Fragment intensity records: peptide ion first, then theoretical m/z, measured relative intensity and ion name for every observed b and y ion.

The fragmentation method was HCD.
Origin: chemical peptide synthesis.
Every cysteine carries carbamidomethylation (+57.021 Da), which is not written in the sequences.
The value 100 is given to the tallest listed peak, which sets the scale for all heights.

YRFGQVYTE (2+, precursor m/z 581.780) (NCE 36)
[
148.060[66] y1
249.108[84] y2
320.172[10] b2
326.664[5] b5(2+)
467.240[2] b3
508.253[4] b8(2+)
524.262[11] b4
652.320[92] b5
751.389[100] b6
914.452[43] b7
1015.500[3] b8
]

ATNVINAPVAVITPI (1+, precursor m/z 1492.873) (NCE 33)
[
229.155[19] y2
287.135[33] b3
330.202[7] y3
386.203[87] b4
499.287[25] b5
613.330[23] b6
684.367[100] b7
781.420[8] b8
880.489[8] b9
951.526[15] b10
1050.594[14] b11
]

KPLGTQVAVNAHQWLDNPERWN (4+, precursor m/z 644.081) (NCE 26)
[
133.061[19] y1
226.155[4] b2
313.187[10] b6(2+)
339.239[2] b3
351.172[100] y5(2+)
362.721[13] b7(2+)
398.240[18] b8(2+)
408.193[11] y6(2+)
447.774[8] b9(2+)
475.241[8] y3
497.308[6] b5
510.944[5] b14(3+)
586.981[3] b16(3+)
604.284[16] y4
608.844[6] b12(2+)
625.367[42] b6
672.873[30] b13(2+)
701.337[77] y5
724.435[25] b7
752.394[13] b20(3+)
765.912[61] b14(2+)
783.366[4] y12(2+)
795.472[21] b8
814.421[8] b21(3+)
815.379[19] y6
822.454[28] b15(2+)
840.387[13] y13(2+)
879.968[71] b16(2+)
889.922[18] y14(2+)
894.541[6] b9
925.440[20] y15(2+)
930.406[17] y7
936.989[41] b17(2+)
974.974[6] y16(2+)
]

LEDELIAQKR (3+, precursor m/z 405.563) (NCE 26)
[
175.119[9] y1
216.140[6] y3(2+)
243.134[24] b2
251.658[7] y4(2+)
303.214[9] y2
308.200[9] y5(2+)
358.161[25] b3
364.742[21] y6(2+)
429.264[18] y7(2+)
431.272[18] y3
486.777[93] y8(2+)
487.203[13] b4
502.310[100] y4
551.299[79] y9(2+)
600.288[6] b5
615.394[62] y5
728.478[23] y6
857.520[6] y7
]

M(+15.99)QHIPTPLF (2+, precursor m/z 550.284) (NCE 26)
[
166.086[51] y1
276.101[1] b2
279.170[5] y2
362.676[9] b6(2+)
376.223[64] y3
411.202[45] b7(2+)
413.160[9] b3
467.744[32] b8(2+)
477.271[3] y4
526.244[55] b4
574.324[7] y5
623.297[3] b5
724.345[100] b6
824.466[1] y7
934.482[43] b8
]